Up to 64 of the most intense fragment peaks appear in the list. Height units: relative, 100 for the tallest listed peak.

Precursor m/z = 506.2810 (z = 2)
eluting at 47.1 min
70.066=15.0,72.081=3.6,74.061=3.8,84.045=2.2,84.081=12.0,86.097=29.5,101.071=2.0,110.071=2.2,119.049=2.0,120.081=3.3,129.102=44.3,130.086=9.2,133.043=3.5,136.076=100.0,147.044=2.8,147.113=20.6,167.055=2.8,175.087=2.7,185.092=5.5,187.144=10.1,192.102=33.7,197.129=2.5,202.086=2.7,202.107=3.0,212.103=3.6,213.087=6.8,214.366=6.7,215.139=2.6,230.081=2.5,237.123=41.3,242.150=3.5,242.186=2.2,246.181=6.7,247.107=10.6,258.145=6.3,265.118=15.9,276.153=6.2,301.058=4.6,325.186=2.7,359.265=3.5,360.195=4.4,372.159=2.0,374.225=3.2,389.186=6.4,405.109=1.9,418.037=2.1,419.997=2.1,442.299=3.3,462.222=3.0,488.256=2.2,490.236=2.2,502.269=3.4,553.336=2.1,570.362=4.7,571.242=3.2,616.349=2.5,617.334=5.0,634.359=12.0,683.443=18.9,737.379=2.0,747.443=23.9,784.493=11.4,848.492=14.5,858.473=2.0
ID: YTLQM(ox)IVK
How sure: 0.99
Other possibilities: none in contention
Molecular formula: C46H78N10O13S; Monoisotopic mass: 1010.5471 Da; Precursor mass error: +0.4 ppm; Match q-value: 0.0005; Species: Saccharomyces cerevisiae; Measured neutral mass: 1010.547 Da
Fragment ions:
70.066=15.0 <unassigned>,72.081=3.6 <imm V>,74.061=3.8 <imm T>,84.045=2.2 <imm Q-NH3>,84.081=12.0 <imm K-NH3>,86.097=29.5 <imm L/I>,101.071=2.0 <imm Q>,110.071=2.2 <unassigned>,119.049=2.0 <unassigned>,120.081=3.3 <unassigned>,129.102=44.3 <y1-H2O>,130.086=9.2 <y1-NH3>,133.043=3.5 <unassigned>,136.076=100.0 <imm Y>,147.044=2.8 <unassigned>,147.113=20.6 <y1>,167.055=2.8 <unassigned>,175.087=2.7 <unassigned>,185.092=5.5 <unassigned>,187.144=10.1 <internal-TL-CO>,192.102=33.7 <unassigned>,197.129=2.5 <internal-TL-H2O>,202.086=2.7 <unassigned>,202.107=3.0 <unassigned>,212.103=3.6 <unassigned>,213.087=6.8 <unassigned>,214.366=6.7 <unassigned>,215.139=2.6 <internal-TL>,230.081=2.5 <unassigned>,237.123=41.3 <a2>,242.150=3.5 <internal-LQ>,242.186=2.2 <unassigned>,246.181=6.7 <y2>,247.107=10.6 <b2-H2O>,258.145=6.3 <unassigned>,265.118=15.9 <b2>,276.153=6.2 <unassigned>,301.058=4.6 <unassigned>,325.186=2.7 <unassigned>,359.265=3.5 <y3>,360.195=4.4 <b3-H2O>,372.159=2.0 <unassigned>,374.225=3.2 <y6++>,389.186=6.4 <internal-LQM(ox)>,405.109=1.9 <unassigned>,418.037=2.1 <unassigned>,419.997=2.1 <unassigned>,442.299=3.3 <y4-CH4SO>,462.222=3.0 <unassigned>,488.256=2.2 <internal-QM(ox)IV>,490.236=2.2 <internal-TLQM(ox)>,502.269=3.4 <internal-LQM(ox)I>,553.336=2.1 <unassigned>,570.362=4.7 <y5-CH4SO>,571.242=3.2 <unassigned>,616.349=2.5 <unassigned>,617.334=5.0 <y5-NH3>,634.359=12.0 <y5>,683.443=18.9 <y6-CH4SO>,737.379=2.0 <unassigned>,747.443=23.9 <y6>,784.493=11.4 <y7-CH4SO>,848.492=14.5 <y7>,858.473=2.0 <unassigned>

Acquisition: Sample organism: Saccharomyces cerevisiae. Study of how the Cdc5 kinase phosphorylates the nuclease Exo1 during meiotic recombination in budding yeast. TAP-tagged Exo1 was pulled down from synchronous ndt80-deleted meiotic cells after induction of CDC5, and the gel band was analysed to map phosphorylated residues. The sample: strain: VBD2070; material: meiotic cells; genotype: ndt80 deletion, Exo1-TAP, inducible CDC5; treatment: CDC5 induction; time: 8 h 15 min in meiosis (1 h 15 min after CDC5 induction); medium: sporulation medium; extract: Exo1-TAP pull-down, excised gel band. The peptides come from proteins digested with trypsin. Which instrument and fragmentation? Q Exactive HF-X and HCD.